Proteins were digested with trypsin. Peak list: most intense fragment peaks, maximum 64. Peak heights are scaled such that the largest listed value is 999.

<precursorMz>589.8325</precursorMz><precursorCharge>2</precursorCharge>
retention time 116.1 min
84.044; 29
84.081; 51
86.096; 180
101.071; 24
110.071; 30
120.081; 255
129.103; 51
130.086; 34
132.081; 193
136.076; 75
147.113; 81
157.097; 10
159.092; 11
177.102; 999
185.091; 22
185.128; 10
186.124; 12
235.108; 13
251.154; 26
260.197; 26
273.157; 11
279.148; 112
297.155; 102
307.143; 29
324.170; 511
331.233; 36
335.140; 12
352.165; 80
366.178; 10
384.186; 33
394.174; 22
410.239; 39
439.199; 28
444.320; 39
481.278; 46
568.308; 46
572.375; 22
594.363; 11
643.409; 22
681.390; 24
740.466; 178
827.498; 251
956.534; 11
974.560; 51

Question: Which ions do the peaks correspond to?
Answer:
147.113,y1
260.197,y2
331.233,y3
444.320,y4
572.375,y5
643.409,y6
740.466,y7
827.498,y8
974.560,y9
352.165,b2
439.199,b3
129.103,y1-H2O
130.086,y1-NH3
177.102,a1
324.170,a2
157.097,internal SP-CO
185.091,internal SP
185.128,internal LA
235.108,internal FS
297.155,internal PAQ
384.186,internal SPAQ
410.239,internal PAQL
481.278,internal PAQLA
594.363,internal PAQLAL
84.044,imm(Q-NH3)
84.081,imm(K-NH3)
86.096,imm(L/I)
101.071,imm(Q)
120.081,imm(F)

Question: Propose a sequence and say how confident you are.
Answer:
- (cam)-FFSPAQLALK (prob. 85%)

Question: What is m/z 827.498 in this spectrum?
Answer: m/z 827.498 is y8: the last 8 residues (SPAQLALK), charge 1+.

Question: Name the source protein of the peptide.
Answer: Fructose-bisphosphate aldolase (fba, P56109, Helicobacter pylori), residues 282 to 291.

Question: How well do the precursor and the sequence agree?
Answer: By calculation the m/z is 589.8320, which means an error of +0.8 ppm.